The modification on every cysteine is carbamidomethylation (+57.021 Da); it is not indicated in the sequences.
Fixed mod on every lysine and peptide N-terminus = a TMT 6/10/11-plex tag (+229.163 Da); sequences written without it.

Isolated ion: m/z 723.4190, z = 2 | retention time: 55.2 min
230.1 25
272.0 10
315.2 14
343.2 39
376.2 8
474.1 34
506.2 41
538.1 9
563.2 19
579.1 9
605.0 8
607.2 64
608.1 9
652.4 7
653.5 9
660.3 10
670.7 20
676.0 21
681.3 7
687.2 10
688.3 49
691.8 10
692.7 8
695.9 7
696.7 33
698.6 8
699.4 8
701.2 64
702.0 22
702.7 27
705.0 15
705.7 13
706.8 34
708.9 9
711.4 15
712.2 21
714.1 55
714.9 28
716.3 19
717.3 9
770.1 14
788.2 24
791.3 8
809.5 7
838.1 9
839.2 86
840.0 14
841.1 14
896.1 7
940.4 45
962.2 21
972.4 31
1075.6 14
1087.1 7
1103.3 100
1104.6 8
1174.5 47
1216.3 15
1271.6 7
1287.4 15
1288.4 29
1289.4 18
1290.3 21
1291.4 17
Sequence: LYTPSGNIVPR [very strong, 99%]
Chemical formula: C63[13C]4H109N16[15N]O18 | Monoisotopic mass: 1444.8241 Da | Cleavages seen: 7 of 10 | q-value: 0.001 | Source protein: Transmembrane protein 177 (Tmem177, Q8BPE4) | Residues: 271-281 | Protein's organism: Mus musculus | Neutral mass: 1444.823 Da
Annotation: y2 272.0 | y8 839.2 | y9 940.4 | y10 1103.3 | b1 343.2 | b2 506.2 | b3 607.2 | b5 791.3 | b8 1075.6 | b9 1174.5 | b10 1271.6 | a1 315.2 | p-H2O^2+ 714.1 | b3 13C 608.1 | y8 13C 840.0

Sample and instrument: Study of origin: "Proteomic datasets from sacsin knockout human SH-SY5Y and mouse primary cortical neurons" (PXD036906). Source species: Mus musculus. Digested with trypsin. The fragmentation method was CID. Low-resolution MS/MS; allow 0.5 m/z on fragment masses.